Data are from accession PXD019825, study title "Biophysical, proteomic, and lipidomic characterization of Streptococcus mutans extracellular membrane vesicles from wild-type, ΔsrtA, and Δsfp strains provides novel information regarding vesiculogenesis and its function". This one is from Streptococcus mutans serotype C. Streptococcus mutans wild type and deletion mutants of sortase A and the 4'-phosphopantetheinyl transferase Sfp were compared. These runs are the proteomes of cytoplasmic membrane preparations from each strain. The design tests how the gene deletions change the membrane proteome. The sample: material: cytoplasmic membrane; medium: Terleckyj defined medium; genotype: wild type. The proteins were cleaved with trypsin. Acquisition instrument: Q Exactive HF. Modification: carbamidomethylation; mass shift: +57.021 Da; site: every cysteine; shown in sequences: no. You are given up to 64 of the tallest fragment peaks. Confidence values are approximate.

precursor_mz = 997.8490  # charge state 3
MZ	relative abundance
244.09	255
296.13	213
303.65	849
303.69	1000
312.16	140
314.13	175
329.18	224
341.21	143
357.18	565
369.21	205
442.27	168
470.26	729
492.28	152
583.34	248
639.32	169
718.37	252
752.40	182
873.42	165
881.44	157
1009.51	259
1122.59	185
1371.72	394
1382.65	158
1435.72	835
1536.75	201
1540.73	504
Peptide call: GADILIFDEPTAVLTPSEIQELM(+15.99)TIMK
Posterior probability: 0.85
Also possible: something else, 0.15
Elemental formula: C133H219N29O44S2
Precursor error: +0.7 ppm
Share of listed intensity explained: 65%
Cleavages seen: 12 of 26
Source protein: ABC transporter ATP-binding protein (IGS65_002670, A0AAX1K4I4)
Protein's organism: Streptococcus mutans
Precursor neutral mass: 2990.525 Da
Order not shown by the fragments: G1-D3, F7-L14, P16-E18, T24-K27
Peak assignments:
244.09 → b_3
296.13 → PSE-18 internal
314.13 → PSE internal
329.18 → a_4
357.18 → b_4
369.21 → PTAV internal
442.27 → a_5
470.26 → b_5
492.28 → y_4
583.34 → b_6
639.32 → y_5
718.37 → y_12^2+
752.40 → y_6
881.44 → y_7
1009.51 → y_8
1122.59 → y_9
1371.72 → y_12-64
1435.72 → y_12
1536.75 → y_13